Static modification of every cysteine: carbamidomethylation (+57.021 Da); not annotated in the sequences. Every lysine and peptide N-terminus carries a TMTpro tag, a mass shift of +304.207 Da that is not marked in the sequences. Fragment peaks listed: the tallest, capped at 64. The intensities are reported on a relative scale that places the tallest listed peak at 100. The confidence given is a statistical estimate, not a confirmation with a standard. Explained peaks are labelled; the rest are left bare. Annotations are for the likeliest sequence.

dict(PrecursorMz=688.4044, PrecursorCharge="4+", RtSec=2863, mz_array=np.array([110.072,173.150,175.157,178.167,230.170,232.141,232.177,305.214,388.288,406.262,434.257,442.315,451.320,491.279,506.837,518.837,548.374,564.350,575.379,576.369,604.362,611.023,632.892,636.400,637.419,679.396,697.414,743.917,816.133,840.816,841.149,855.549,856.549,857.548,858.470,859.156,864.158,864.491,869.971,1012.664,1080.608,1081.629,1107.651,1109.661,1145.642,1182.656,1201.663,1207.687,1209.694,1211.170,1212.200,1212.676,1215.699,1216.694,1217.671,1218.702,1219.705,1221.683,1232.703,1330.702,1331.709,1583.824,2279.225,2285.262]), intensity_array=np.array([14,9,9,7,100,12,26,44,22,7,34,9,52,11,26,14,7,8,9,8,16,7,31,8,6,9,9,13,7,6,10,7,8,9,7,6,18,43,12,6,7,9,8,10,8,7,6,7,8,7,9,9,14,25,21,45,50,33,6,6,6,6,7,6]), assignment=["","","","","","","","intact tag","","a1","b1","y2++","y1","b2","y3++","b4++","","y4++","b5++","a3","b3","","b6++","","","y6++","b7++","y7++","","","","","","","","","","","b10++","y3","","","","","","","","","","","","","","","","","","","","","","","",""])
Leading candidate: EGLKLDETEDEKK
Match probability: 0.99
Elemental formula: C96[13C]28H208N20[15N]8O39
Theoretical neutral mass: 2749.5856 Da
Precursor mass error: +1.1 ppm
Backbone bonds with an ion: 11 of 12
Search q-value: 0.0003
Precursor neutral mass: 2749.588 Da
Residues the ladder does not order: T8-E9

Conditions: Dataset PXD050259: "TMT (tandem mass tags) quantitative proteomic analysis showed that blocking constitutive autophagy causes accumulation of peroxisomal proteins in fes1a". The biological material was derived from Arabidopsis thaliana. Sample details: material: seedlings; medium: MS solid medium. Proteins were proteolysed with trypsin. Spectra from Q Exactive HF, fragmentation method HCD.